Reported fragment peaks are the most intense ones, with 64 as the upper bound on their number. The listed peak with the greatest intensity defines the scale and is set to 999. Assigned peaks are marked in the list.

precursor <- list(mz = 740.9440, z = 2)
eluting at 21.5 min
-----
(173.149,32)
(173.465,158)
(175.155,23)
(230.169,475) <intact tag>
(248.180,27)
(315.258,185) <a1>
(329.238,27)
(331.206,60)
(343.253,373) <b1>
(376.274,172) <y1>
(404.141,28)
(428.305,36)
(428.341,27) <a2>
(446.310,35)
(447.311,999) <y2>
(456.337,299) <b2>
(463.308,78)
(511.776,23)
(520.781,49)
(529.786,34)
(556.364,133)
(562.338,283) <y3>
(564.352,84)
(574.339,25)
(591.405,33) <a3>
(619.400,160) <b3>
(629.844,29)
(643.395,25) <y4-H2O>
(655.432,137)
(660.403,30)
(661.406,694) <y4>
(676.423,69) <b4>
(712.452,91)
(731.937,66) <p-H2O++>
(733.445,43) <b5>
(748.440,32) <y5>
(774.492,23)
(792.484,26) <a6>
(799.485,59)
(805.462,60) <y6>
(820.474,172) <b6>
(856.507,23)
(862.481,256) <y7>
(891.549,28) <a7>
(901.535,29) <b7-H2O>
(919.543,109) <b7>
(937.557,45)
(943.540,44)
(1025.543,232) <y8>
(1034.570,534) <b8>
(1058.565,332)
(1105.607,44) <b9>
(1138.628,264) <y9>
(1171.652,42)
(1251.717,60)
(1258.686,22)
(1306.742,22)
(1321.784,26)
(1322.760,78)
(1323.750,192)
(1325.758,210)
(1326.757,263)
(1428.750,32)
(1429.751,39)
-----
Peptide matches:
  (tmt)-ILYGGSVN(deam)AK(tmt) (prob. 99%)
Elemental formula: C62[13C]8H115N13[15N]2O19; Share of listed intensity explained: 68%; Bonds covered: 9 of 9; Protein: Triosephosphate isomerase (CTHT_0025650, G0S613); Neutral mass: 1479.873 Da; Residues whose order the peaks leave open: none

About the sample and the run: Source organism: Thermochaetoides thermophila. Proteolytic enzyme: trypsin. Instrument: Q Exactive Plus, HCD.